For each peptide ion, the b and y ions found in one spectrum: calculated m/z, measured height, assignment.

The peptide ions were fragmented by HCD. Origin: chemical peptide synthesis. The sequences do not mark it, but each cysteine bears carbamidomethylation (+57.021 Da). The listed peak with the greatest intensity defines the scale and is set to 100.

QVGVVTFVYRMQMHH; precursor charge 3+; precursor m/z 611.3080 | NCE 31
'156.077','100'(y1) '228.134','10'(b2) '285.156','4'(b3) '293.136','5'(y2) '424.176','3'(y3) '501.723','2'(y7++)
'551.258','3'(y8++) '624.792','13'(y9++) '675.316','42'(y10++) '724.850','55'(y11++) '802.895','47'(y13++) '838.924','14'(b14++)
'852.429','5'(y14++) '1002.440','5'(y7) '1101.508','4'(y8)

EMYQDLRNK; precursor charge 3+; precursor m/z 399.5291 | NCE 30
'147.113','18'(y1) '209.132','2'(y3++) '261.090','2'(b2) '261.156','9'(y2) '265.674','65'(y4++) '323.188','34'(y5++)
'387.217','35'(y6++) '417.257','15'(y3) '468.749','100'(y7++) '530.341','51'(y4) '534.269','9'(y8++) '645.368','95'(y5)
'773.426','36'(y6) '936.490','2'(y7)

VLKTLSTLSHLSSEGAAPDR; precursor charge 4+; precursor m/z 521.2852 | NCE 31
'175.119','23'(y1) '194.103','31'(y3++) '213.160','6'(b2) '229.622','9'(y4++) '290.146','9'(y2) '387.199','100'(y3)
'442.302','3'(b4) '458.236','37'(y4) '529.273','7'(y5) '540.824','2'(b10++) '555.386','3'(b5) '586.294','18'(y6)
'597.366','3'(b11++) '640.882','6'(b12++) '684.398','6'(b13++) '748.920','3'(b14++) '777.430','28'(b15++) '812.949','10'(b16++)

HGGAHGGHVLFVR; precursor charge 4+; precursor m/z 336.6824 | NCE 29
'137.597','1'(y2++) '175.119','26'(y1) '195.088','8'(b2) '211.132','1'(y3++) '230.606','5'(b5++) '237.774','16'(b8+++)
'252.109','15'(b3) '259.117','3'(b6++) '267.674','1'(y4++) '270.797','1'(b9+++) '274.187','16'(y2) '287.628','7'(b7++)
'308.491','1'(b10+++) '317.208','1'(y5++) '323.146','16'(b4) '341.195','2'(y9+++) '356.157','100'(b8++) '364.874','1'(y10+++)
'383.881','1'(y11+++) '385.737','4'(y6++) '402.888','2'(y12+++) '405.691','11'(b9++) '414.248','1'(y7++) '421.256','74'(y3)
'442.759','4'(y8++) '460.205','4'(b5) '462.233','1'(b10++) '511.288','1'(y9++) '517.227','4'(b6) '534.340','36'(y4)
'535.768','1'(b11++) '574.248','15'(b7) '633.408','6'(y5) '711.307','3'(b8) '770.467','1'(y6) '810.375','1'(b9)
'827.489','1'(y7) '884.510','1'(y8)

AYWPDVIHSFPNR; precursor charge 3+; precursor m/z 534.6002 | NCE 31
'175.119','6'(y1) '235.108','11'(b2) '289.162','1'(y2) '379.191','15'(y6++) '386.215','14'(y3) '421.187','2'(b3)
'435.733','6'(y7++) '485.267','11'(y8++) '533.283','11'(y4) '542.780','10'(y9++) '591.307','100'(y10++) '620.315','39'(y5)
'684.346','20'(y11++) '732.335','1'(b6) '757.374','45'(y6) '870.458','17'(y7) '969.526','4'(y8) '1084.553','6'(y9)
'1181.606','5'(y10)

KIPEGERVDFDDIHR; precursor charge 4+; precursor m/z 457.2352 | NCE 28
'156.593','2'(y2++) '175.119','4'(y1) '213.135','8'(y3++) '242.186','5'(b2) '270.648','2'(y4++) '312.178','9'(y2)
'328.162','1'(y5++) '401.696','1'(y6++) '425.262','4'(y3) '453.553','1'(y11+++) '496.567','1'(y12+++) '512.775','2'(b9++)
'528.918','100'(y13+++) '540.289','3'(y4) '566.613','3'(y14+++) '586.309','1'(b10++) '586.794','1'(y9++) '643.822','2'(b11++)
'655.316','1'(y5) '679.826','17'(y11++) '701.336','3'(b12++) '744.347','17'(y12++) '792.874','4'(y13++) '802.384','1'(y6)

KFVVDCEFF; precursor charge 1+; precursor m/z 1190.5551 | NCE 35
'166.086','13'(y1) '276.171','37'(b2) '313.155','13'(y2) '375.239','100'(b3) '474.307','96'(b4) '589.334','84'(b5)
'749.365','28'(b6) '878.408','47'(b7) '1025.476','37'(b8)

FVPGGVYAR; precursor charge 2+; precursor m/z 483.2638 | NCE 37
'175.119','12'(y1) '246.156','3'(y2) '247.144','4'(b2) '254.648','1'(y4++) '360.195','29'(y7++) '409.219','11'(y3)
'508.288','3'(y4) '565.309','24'(y5) '622.331','100'(y6) '719.383','61'(y7) '818.452','1'(y8)

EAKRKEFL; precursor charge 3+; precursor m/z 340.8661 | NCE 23
'132.102','30'(y1) '279.170','3'(y2) '329.182','7'(b3) '371.714','8'(b6++) '410.756','5'(y6++) '445.248','100'(b7++)
'446.274','14'(y7++)

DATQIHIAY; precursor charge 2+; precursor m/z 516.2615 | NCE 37
'182.081','100'(y1) '187.071','68'(b2) '253.118','33'(y2) '288.119','15'(b3) '333.664','2'(b6++) '366.202','3'(y3)
'416.178','10'(b4) '423.229','2'(y7++) '503.261','38'(y4) '529.262','9'(b5) '616.345','14'(y5) '666.321','23'(b6)
'744.404','7'(y6) '779.405','6'(b7) '845.452','8'(y7) '850.442','4'(b8)

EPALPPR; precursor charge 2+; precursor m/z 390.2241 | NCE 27
'175.119','13'(y1) '227.103','1'(b2) '241.658','1'(y4++) '272.172','6'(y2) '298.140','1'(b3) '325.703','4'(y6++)
'369.224','100'(y3) '482.309','7'(y4) '553.346','26'(y5) '650.398','1'(y6)